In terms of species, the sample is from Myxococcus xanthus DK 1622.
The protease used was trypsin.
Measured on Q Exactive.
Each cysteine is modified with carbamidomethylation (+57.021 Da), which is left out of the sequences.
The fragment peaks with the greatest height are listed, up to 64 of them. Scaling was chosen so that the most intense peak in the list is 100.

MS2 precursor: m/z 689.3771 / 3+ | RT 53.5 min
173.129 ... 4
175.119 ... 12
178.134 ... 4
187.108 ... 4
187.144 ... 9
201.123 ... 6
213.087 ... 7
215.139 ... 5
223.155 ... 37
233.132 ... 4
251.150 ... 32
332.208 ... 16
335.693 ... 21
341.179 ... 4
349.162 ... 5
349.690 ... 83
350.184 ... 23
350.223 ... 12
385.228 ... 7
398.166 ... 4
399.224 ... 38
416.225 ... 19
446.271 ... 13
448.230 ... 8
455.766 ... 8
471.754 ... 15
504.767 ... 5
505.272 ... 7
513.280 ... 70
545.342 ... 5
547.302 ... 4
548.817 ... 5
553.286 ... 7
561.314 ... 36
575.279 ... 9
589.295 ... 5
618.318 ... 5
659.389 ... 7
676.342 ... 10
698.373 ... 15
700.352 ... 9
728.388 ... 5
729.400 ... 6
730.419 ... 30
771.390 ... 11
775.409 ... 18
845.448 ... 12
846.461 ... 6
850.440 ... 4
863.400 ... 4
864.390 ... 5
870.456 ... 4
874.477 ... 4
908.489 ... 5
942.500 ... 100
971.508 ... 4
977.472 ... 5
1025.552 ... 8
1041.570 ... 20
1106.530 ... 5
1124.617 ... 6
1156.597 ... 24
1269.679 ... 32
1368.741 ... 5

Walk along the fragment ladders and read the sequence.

The uncharged mass of the precursor at m/z 689.3771 (3+) is 2065.109 Da.

y series, read from the C-terminus, beginning at water plus a proton (19.018):
y1 175.119: +156.101 = R
y ion 446.271: +271.152 = residues left unassigned
y ion 545.342: +99.071 = V
y ion 659.389: +114.047 = N
y ion 730.419: +71.030 = A
y ion 845.448: +115.029 = D
y ion 942.500: +97.052 = P
y ion 1041.570: +99.070 = V
y ion 1156.597: +115.027 = D
y ion 1269.679: +113.082 = L/I
y ion 1368.741: +99.062 = V
Subtracting the last y ion from MH+: 697.38 = residues left unassigned

In the b series, reading runs from the N-terminus and begins at a proton (1.007):
b2 251.150: +250.143 = a gap that could be H + L/I
b3 350.223: +99.073 = V
b5 561.314: +211.091 = a gap that could be N + P
b6 698.373: +137.059 = H
b ion 1025.552: +327.179 = residues left unassigned
b ion 1124.617: +99.065 = V

Partial sequence: {250.143}V{211.091}HVLDVPDANV{271.152}R. L is written for L/I.

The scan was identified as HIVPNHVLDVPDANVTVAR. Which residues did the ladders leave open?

250.143 = HI (calculated 250.143)
211.091 = PN (calculated 211.096)
271.152 = TVA (calculated 271.153)
Total: 2065.107 Da calculated, 2065.109 Da from the precursor.

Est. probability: 0.99
Explained peaks:
- internal VT-CO, 173.129
- y1, 175.119
- internal VT, 201.123
- internal PD, 213.087
- a2, 223.155
- b2, 251.150
- b3-H2O, 332.208
- b6-NH3²⁺, 341.179
- internal PNH, 349.162
- b6²⁺, 349.690
- b3, 350.223
- internal PDAN, 398.166
- b7²⁺, 399.224
- y4, 446.271
- internal VPNH, 448.230
- b8²⁺, 455.766
- y9²⁺, 471.754
- b9-NH3²⁺, 504.767
- b9²⁺, 513.280
- y5, 545.342
- b5, 561.314
- y6, 659.389
- internal PNHVLD, 676.342
- b6, 698.373
- y7, 730.419
- y8, 845.448
- y16-NH3²⁺, 850.440
- y17²⁺, 908.489
- y9, 942.500
- b9, 1025.552
- y10, 1041.570
- b10, 1124.617
- y11, 1156.597
- y12, 1269.679
- y13, 1368.741